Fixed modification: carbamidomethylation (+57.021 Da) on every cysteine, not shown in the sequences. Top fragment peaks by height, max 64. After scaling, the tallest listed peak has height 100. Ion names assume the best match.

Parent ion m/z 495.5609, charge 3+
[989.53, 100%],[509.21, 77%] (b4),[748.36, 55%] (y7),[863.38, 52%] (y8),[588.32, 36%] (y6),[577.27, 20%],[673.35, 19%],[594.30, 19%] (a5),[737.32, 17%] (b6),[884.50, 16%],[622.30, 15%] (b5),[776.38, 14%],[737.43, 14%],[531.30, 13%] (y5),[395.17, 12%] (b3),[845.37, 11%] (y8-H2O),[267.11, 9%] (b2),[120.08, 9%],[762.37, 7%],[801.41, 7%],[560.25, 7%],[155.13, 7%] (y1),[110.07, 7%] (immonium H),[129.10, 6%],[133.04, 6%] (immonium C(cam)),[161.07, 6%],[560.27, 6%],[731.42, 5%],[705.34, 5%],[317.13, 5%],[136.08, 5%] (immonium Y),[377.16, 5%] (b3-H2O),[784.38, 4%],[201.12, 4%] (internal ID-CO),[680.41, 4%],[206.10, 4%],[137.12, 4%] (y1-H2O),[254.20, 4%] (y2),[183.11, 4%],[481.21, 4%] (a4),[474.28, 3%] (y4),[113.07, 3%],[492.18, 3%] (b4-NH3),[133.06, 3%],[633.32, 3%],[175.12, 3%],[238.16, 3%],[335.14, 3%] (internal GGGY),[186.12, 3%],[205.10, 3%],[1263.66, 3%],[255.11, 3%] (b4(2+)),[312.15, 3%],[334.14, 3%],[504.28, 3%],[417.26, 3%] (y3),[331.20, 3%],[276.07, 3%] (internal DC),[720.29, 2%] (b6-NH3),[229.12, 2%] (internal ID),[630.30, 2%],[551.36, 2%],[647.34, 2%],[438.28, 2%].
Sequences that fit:
* HEQNIDCGGGYVK(+8.01) - 99%
Elemental formula: C55[13C]6H93N17[15N]2O22S | Precursor error: +0.2 ppm | Taxon: Homo sapiens | Neutral mass: 1483.661 Da | Order taken from the database: H1-E2

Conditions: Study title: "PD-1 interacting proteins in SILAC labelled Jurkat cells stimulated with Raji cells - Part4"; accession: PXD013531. Sample organism: Homo sapiens. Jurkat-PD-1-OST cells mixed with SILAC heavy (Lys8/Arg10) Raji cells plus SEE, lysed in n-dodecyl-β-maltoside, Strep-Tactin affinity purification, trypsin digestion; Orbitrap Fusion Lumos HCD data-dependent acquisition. The protein sample was treated with trypsin for digestion. MS instrument: Orbitrap Fusion Lumos. The software merged each recognised isotope cluster into one peak at charge 1.